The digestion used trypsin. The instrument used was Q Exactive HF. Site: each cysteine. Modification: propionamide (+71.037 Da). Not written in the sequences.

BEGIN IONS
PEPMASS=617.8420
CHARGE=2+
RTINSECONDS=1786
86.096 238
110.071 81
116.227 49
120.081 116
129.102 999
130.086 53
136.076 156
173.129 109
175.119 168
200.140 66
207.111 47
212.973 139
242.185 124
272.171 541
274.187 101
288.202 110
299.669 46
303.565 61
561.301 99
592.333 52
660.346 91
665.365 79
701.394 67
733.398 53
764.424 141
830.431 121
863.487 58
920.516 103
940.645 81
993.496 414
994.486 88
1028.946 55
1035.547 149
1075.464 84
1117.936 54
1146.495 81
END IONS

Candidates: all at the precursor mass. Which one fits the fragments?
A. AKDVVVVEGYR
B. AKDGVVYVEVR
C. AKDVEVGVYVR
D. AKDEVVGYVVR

Selected: B, AKDGVVYVEVR. Series b and y, matched ions: 4 for A, 9 for B, 5 for C and 5 for D.

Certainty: 99%
Interpreted peaks: 136.076 = imm(Y), 175.119 = y(1), 200.140 = b(2), 274.187 = y(2), 665.365 = y(5), 733.398 = b(7), 764.424 = y(6), 863.487 = y(7), 920.516 = y(8), 1035.547 = y(9)